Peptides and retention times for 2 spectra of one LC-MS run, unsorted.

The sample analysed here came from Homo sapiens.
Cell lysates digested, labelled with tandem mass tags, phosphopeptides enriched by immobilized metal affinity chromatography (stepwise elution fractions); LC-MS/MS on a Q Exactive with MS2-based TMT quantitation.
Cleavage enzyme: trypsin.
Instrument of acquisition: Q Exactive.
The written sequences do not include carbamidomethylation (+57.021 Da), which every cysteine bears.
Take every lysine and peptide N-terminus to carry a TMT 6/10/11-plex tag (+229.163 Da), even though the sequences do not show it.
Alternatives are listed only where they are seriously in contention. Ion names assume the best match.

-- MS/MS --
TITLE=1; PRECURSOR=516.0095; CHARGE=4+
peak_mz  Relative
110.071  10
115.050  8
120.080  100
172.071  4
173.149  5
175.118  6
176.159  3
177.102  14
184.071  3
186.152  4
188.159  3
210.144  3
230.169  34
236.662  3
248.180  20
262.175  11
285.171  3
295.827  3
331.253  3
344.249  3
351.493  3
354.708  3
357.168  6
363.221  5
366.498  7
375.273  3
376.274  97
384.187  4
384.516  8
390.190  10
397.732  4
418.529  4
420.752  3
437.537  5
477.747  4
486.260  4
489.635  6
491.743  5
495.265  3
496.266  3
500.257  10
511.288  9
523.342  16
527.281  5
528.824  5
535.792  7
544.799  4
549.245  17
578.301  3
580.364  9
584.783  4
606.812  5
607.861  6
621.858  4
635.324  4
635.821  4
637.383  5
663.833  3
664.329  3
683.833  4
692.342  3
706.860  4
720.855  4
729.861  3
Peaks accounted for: 376.27: y1, 523.34: y2, 262.18: y2^2, 580.36: y3, 637.38: y4, 549.25: b6^2, 366.50: b6^3, 418.53: b8^3, 437.54: b9^3, 363.22: b4-98^2, 500.26: b6-98^2, 578.30: b8-98^2, 606.81: b9-98^2, 635.32: b10-98^2, 663.83: b11-98^2, 692.34: b12-98^2, 720.86: b13-98^2, 115.05: int GG, 172.07: int GGG, 120.08: imm F, 230.17: whole tag, 635.82: b10-98^2 13C, 664.33: b11-98^2 13C
Proposed peptides:
1. RRNS(+79.97)CNVGGGGGGFK (near certain)
RT: 39.4 min

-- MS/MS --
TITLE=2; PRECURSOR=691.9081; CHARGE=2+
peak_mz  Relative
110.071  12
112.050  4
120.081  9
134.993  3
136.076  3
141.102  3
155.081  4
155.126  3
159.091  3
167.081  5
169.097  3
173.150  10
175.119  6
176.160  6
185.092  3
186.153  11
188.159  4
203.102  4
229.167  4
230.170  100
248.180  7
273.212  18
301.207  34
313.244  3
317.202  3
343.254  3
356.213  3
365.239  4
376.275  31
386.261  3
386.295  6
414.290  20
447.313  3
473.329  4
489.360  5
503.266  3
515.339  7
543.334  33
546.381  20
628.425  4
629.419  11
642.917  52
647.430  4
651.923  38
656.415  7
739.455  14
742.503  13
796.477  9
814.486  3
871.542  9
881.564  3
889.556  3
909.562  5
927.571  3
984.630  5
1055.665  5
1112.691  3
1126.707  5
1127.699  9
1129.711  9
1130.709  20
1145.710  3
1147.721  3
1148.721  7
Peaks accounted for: 376.28: y1, 489.36: y2, 546.38: y3, 301.21: b1, 414.29: b2, 543.33: b3, 656.42: b4, 629.42: y4-98, 742.50: y5-98, 871.54: y6-98, 984.63: y7-98, 739.46: b5-98, 796.48: b6-98, 909.56: b7-98, 273.21: a1, 386.30: a2, 515.34: a3, 628.43: a4, 642.92: p-98^2, 230.17: whole tag
Proposed peptides:
1. ALELT(+79.97)GLK (near certain)
RT: 77.9 min